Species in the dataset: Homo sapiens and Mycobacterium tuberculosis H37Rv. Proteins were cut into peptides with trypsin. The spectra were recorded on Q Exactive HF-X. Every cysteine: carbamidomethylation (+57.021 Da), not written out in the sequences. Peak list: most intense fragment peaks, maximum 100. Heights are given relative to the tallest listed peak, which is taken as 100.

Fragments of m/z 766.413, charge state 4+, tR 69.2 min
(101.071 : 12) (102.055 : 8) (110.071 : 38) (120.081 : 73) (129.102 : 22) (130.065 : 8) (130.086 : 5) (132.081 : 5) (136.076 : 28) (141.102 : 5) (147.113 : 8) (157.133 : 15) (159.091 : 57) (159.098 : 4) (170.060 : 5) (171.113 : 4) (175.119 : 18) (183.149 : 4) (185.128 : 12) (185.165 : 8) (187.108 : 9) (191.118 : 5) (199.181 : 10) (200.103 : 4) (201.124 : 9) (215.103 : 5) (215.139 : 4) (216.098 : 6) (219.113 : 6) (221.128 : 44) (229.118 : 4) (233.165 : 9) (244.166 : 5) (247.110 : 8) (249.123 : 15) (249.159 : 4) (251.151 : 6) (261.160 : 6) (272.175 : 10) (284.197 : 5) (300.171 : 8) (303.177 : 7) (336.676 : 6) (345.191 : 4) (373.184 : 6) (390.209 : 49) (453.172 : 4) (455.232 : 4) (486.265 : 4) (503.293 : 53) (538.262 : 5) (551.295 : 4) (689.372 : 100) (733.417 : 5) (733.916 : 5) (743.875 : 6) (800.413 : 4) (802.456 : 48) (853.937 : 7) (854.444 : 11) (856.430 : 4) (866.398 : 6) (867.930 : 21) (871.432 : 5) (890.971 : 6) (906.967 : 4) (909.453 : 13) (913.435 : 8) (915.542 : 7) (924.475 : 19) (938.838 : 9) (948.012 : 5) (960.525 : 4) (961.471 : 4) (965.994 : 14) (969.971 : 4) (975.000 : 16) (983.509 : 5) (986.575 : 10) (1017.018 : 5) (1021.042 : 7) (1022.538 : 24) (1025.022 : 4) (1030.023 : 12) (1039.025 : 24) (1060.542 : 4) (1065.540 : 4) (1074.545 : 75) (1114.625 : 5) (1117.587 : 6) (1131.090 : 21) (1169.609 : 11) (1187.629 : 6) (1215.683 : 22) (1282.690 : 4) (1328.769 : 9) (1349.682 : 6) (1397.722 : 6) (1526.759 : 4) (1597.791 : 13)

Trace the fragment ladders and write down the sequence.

From precursor m/z 766.413 and charge 4+, the neutral mass comes to 3061.623 Da.

y ions in order from the C-terminus, measured from water plus a proton (19.018):
y1 175.119: +156.101 = R
y2 303.177: +128.058 = Q
y3 390.209: +87.032 = S
y4 503.293: +113.084 = L/I
y5 689.372: +186.079 = W
y6 802.456: +113.084 = L/I
y7 915.542: +113.086 = L/I
y8 986.575: +71.033 = A
y9 1114.625: +128.050 = Q
y10 1215.683: +101.058 = T
y11 1328.769: +113.086 = L/I
Delta mass, final y ion to intact peptide (MH+): 1733.86 = a stretch of undetermined residues

Series: b; read from: N-terminus; start: a proton (1.007):
b2 249.123: +248.116 = tentatively F + T, order unknown
b? 909.453: +660.330 = a stretch of undetermined residues
b? 1022.538: +113.085 = L/I
b? 1169.609: +147.071 = F
b? 1282.690: +113.081 = L/I
b? 1397.722: +115.032 = D
b? 1526.759: +129.037 = E
b? 1597.791: +71.032 = A

Between the cleavages of b 1597.791 and y 1328.769, by the precursor mass: 137.08 = H

What the steps support is [248.116 Da][660.330 Da]LFLDEAHLTQALLWLSQR; they leave the rest open. Mass does not tell L from I, so L stands for either.

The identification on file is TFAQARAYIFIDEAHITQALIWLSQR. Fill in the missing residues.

Gap 248.116 -> TF (248.116)
Gap 660.330 -> AQARAY (660.334)
Peptide mass: 3061.614 Da (calculated).

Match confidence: very high
Explained peaks: Q immonium 101.071, E immonium 102.055, H immonium 110.071, F immonium 120.081, Y immonium 136.076, internal AL-CO 157.133, W immonium 159.091, y1 175.119, internal AL 185.128, internal FA-CO 191.118, internal AQ 200.103, internal LS 201.124, internal IT 215.139, internal SQ 216.098, internal FA 219.113, a2 221.128, internal ID 229.118, internal IF-CO 233.165, b2 249.123, internal HI 251.151, internal IF 261.160, internal IW-CO 272.175, internal IW 300.171, y2 303.177, y5-NH3++ 336.676, y5++ 345.191, y3-NH3 373.184, y3 390.209, internal DEAH 453.172, b8++ 455.232, y4-NH3 486.265, y4 503.293, y5 689.372, y12++ 733.417, y12++ M+1 733.916, y6 802.456, b15++ 867.930, y15++ 890.971, b8 909.453, y7 915.542, b16++ 924.475, y24+++ 938.838, b17-H2O++ 965.994, b17++ 975.000, y8 986.575, y17++ 1021.042, b9 1022.538, b18-H2O++ 1030.023, b18++ 1039.025, b19-H2O++ 1065.540, b19++ 1074.545, y9 1114.625, b20++ 1131.090, b10 1169.609, b21++ 1187.629, y10 1215.683, b11 1282.690, y11 1328.769, b12 1397.722, b13 1526.759, b14 1597.791